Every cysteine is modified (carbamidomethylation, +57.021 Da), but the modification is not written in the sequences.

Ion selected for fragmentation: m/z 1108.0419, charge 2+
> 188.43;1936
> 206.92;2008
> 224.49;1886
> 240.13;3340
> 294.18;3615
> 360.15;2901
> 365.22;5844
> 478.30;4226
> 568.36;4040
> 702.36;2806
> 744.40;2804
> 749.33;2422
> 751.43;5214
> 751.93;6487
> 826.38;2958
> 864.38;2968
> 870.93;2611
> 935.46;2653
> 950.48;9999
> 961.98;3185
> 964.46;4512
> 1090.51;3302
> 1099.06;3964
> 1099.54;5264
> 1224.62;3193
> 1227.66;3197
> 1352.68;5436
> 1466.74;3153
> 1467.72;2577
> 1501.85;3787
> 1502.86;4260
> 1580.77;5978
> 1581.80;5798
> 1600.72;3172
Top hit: FETEKNNGAGYFLEHLAFK
Estimated confidence: firm
Mods: none | Molecular formula: C103H147N25O30 | Precursor error: -2.4 ppm | Backbone bonds with an ion: 9 of 18 | Source protein: Cytochrome b-c1 complex subunit 1, mitochondrial (UQCRC1, P31930) | Taxon: Homo sapiens | Observed mass: 2214.069 Da | Residues the ladder does not order: F1-K5, G8-A9, G10-L13, F18-K19
Assigned peaks: 1580.77 [y14] | 365.22 [y3] | 1352.68 [y12] | 1099.54 [prec-NH3++] | 478.30 [y4] | 1099.06 [prec-H2O++] | 294.18 [y2] | 1224.62 [y10] | 1600.72 [b14] | 1466.74 [y13] | 360.15 [b3-H2O] | 744.40 [y6] | 749.33 [b6]

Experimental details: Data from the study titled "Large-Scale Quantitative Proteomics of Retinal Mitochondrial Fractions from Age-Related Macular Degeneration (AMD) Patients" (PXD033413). Derived from Homo sapiens. Sample details: material: retinal pigment epithelium, organelle-enriched fraction; clinical group: early AMD (Minnesota Grading System stage 2). Proteins were digested with trypsin. Instrument = Orbitrap Fusion Lumos.